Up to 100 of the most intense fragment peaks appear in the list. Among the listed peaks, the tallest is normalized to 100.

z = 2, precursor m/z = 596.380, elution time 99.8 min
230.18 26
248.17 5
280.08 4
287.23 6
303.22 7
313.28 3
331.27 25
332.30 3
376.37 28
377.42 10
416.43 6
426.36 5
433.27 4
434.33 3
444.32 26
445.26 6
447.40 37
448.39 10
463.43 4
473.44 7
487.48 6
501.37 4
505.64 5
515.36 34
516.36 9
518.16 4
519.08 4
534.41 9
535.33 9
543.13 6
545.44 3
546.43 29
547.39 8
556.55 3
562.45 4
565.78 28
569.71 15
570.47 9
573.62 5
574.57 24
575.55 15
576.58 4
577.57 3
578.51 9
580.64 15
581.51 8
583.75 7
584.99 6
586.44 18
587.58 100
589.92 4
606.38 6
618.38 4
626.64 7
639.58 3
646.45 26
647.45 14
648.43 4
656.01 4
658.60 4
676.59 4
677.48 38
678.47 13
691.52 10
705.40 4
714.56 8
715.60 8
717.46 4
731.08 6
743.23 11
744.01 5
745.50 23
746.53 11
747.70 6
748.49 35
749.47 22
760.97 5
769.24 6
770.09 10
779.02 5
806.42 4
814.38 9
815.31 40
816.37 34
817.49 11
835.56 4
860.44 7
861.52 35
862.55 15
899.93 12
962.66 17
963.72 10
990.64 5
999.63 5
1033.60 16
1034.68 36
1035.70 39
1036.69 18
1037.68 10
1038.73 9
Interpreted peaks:
precursor-H2O++	587.58
y4+	677.48
y2+	447.40
y5+	748.49
y6+	861.52
b3+	515.36
y3+	546.43
y1+	376.37
b4+	646.45
b2+	444.32
b1+	331.27
b5+	745.50
y5+ iso1	749.47
y6+ iso1	862.55
b4+ iso1	647.45
y4+ iso1	678.47
b5+ iso1	746.53
y1+ iso1	377.42
y2+ iso1	448.39
b3+ iso1	516.36
y3+ iso1	547.39
a1+	303.22
a2+	416.43
b2+ iso1	445.26
a3+	487.48
b2-H2O+	426.36
a5+	717.46
Top hit: [TMT6plex]-TLAMVAK[TMT6plex]
Confidence in the match: 99%
Lower-ranked matches: n/a
Mods: a TMT 6/10/11-plex tag on the N-terminus and a TMT 6/10/11-plex tag on K7 | Elemental formula: C48[13C]8H100N10[15N]2O13S | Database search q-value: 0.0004 | Protein match: Inositol 1,4,5-trisphosphate-gated calcium channel ITPR3 (ITPR3, Q14573) | Organism: Homo sapiens | Precursor neutral mass: 1190.745 Da | Residues the ladder does not order: none

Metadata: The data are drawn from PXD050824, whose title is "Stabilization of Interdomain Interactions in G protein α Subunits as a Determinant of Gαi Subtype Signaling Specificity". Organism of origin: Homo sapiens. On-bead tryptic digestion of proximity-labeled proteins, TMT 11-plex labeling, high-pH reversed-phase fractionation into eight fractions; nanoLC C18 50 cm, Orbitrap Fusion with multinotch SPS-MS3 quantitation. Digestion: trypsin. Run on Orbitrap Fusion, fragmented with CID. Expect fragment mass errors of up to 0.5 m/z.